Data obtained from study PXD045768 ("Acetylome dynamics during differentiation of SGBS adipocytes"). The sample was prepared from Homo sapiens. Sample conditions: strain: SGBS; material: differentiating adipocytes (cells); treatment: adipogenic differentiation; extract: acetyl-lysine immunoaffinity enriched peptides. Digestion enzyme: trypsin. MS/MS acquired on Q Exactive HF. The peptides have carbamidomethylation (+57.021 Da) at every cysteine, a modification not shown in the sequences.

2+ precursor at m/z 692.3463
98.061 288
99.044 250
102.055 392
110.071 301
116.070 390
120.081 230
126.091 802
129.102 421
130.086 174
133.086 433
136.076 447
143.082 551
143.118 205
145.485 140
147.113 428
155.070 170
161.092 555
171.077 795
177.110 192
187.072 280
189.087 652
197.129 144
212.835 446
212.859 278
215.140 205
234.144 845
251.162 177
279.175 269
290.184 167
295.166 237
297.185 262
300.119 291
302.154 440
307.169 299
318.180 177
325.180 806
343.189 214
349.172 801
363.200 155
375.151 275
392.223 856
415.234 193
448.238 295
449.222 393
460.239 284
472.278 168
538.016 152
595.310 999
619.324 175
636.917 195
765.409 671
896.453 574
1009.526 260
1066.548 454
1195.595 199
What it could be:
1. STEGLMK[+42.0106]FVDSK, probability 0.99
Monoisotopic mass: 1382.6752 Da; Precursor mass error: +2.1 ppm; Backbone bonds with an ion: 10 of 11; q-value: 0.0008; Protein match: Citrate synthase, mitochondrial (CS, O75390); Protein's organism: Homo sapiens; Peptide ends: one end was not made by the enzyme
Interpreted peaks: 102.055 -> imm(E), 120.081 -> imm(F), 126.091 -> imm(K(ac)-NH3), 129.102 -> y1-H2O, 130.086 -> y1-NH3, 143.118 -> imm(K(ac)), 147.113 -> y1, 161.092 -> a2, 171.077 -> b2-H2O, 187.072 -> EG internal, 189.087 -> b2, 234.144 -> y2, 290.184 -> K[+42.0106]F-CO internal, 300.119 -> b3-H2O, 302.154 -> MK[+42.0106] internal, 318.180 -> K[+42.0106]F internal, 349.172 -> y3, 375.151 -> b4, 415.234 -> LMK[+42.0106] internal, 448.238 -> y4, 449.222 -> MK[+42.0106]F internal, 595.310 -> y5, 765.409 -> y6, 896.453 -> y7, 1009.526 -> y8, 1066.548 -> y9, 1195.595 -> y10